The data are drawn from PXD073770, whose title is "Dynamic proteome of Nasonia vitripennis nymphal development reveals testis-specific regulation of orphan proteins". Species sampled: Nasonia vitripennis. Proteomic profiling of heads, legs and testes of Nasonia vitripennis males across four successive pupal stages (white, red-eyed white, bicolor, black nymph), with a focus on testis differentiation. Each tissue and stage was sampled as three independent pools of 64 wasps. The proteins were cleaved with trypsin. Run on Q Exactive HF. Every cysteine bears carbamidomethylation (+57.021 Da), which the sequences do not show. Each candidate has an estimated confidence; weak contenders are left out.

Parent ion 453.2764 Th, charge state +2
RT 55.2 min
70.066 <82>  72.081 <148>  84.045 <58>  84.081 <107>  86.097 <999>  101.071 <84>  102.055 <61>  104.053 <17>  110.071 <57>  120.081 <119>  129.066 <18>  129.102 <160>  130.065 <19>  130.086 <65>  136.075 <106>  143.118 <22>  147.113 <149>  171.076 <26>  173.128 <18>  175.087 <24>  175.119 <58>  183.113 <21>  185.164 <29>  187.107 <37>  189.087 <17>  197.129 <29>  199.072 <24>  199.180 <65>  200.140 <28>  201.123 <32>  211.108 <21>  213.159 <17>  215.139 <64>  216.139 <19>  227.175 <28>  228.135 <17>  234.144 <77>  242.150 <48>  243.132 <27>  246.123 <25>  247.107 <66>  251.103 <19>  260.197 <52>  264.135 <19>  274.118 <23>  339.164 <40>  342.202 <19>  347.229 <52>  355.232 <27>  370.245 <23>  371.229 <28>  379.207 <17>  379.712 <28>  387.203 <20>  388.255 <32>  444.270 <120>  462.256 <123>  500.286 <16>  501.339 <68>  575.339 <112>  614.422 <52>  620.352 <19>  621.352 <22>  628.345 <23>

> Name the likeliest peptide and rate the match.
QYLLQLK
Confidence: secure, 99%

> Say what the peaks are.
  84.045 Imm-Q-NH3
  84.081 Imm-K-NH3
  86.097 Imm-L/I
  101.071 a1
  129.102 y1-H2O
  130.086 y1-NH3
  136.075 Imm-Y
  147.113 y1
  199.180 LL-CO internal
  227.175 LL internal
  242.150 LQ internal
  260.197 y2
  264.135 a2
  274.118 b2-H2O
  355.232 LLQ internal
  370.245 y3-H2O
  371.229 y3-NH3
  387.203 b3-H2O
  388.255 y3
  444.270 precursor-H2O²⁺
  500.286 b4-H2O
  501.339 y4
  614.422 y5
  628.345 b5-H2O